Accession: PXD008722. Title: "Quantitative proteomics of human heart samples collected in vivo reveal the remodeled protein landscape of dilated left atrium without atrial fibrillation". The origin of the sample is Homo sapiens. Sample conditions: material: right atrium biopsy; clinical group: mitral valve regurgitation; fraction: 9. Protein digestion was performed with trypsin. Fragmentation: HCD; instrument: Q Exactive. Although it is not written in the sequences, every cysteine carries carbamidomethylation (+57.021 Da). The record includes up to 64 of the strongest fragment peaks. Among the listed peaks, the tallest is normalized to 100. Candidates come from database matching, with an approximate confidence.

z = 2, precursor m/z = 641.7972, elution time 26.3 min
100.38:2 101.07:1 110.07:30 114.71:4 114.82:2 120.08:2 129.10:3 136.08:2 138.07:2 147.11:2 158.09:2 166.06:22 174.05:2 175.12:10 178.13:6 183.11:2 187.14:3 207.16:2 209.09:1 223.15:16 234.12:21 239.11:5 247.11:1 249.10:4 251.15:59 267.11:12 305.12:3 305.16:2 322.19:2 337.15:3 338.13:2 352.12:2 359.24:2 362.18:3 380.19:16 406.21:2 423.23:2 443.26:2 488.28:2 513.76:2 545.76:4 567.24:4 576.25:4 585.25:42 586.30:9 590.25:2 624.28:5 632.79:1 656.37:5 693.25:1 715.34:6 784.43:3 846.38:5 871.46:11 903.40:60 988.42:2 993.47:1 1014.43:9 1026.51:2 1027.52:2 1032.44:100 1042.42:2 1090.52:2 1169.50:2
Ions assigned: 175.12 y1, 322.19 y2, 423.23 y3, 586.30 y4, 715.34 y5, 846.38 y6, 903.40 y7, 1032.44 y8, 1169.50 y9, 585.25 y9++, 251.15 b2, 380.19 b3, 158.09 y1-NH3, 305.16 y2-NH3, 406.21 y3-NH3, 1014.43 y8-H2O, 576.25 y9-H2O++, 362.18 b3-H2O, 223.15 a2, 632.79 p-H2O++, 239.11 int. HE-CO, 249.10 int. HE-H2O, 267.11 int. HE, 110.07 immonium H, 120.08 immonium F, 136.08 immonium Y
Ranked matches:
- LHEGMEYTFR (very strong, 99%)
Modifications: none
Theoretical neutral mass: 1281.5812 Da
Mass error: -1.1 ppm
Bonds covered: 9 of 9
Protein: Titin (TTN, Q8WZ42)
Precursor neutral mass: 1281.580 Da